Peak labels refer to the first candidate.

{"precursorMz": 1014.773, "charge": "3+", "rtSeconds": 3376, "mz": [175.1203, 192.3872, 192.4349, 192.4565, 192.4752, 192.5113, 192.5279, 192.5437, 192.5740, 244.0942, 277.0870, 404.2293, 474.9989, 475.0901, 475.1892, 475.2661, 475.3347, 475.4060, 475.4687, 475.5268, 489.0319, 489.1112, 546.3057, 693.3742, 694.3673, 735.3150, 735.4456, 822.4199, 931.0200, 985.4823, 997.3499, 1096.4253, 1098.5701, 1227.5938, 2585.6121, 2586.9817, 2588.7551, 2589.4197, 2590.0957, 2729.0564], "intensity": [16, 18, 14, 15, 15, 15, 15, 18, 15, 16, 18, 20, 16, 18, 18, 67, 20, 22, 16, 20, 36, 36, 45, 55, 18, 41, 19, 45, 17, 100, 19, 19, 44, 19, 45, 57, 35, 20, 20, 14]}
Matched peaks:
175.1203	y1 +R
404.2293	y3 +TQ
475.2661	y4 +A
546.3057	y5 +A
693.3742	y6 +F
822.4199	y7 +E
985.4823	y8 +Y
1098.5701	y9 +I
997.3499	b8
1096.4253	b9 +V
244.0942	internal DQ
277.0870	internal EM[Oxidation]
Best match: DHEEDQENVNEAEM[Oxidation]EEIYEFAATQR, probability 0.90
Elemental formula: C125H184N34O53S | Calculated mass: 3041.2469 Da | Bonds covered: 10 of 24 | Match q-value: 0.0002 | Source protein: Structure-specific endonuclease subunit SLX4 (SLX4, Q8IY92) | Protein's organism: Homo sapiens

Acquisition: The sample comes from Homo sapiens. Experimental condition: strain: HEK293T; material: cells; treatment: mitomycin C; dose: 100 ng/ml; time: 24 h; extract: tandem affinity purification (streptavidin and S-protein beads). Digestion protease: trypsin. Spectra were recorded on Q Exactive using HCD fragmentation.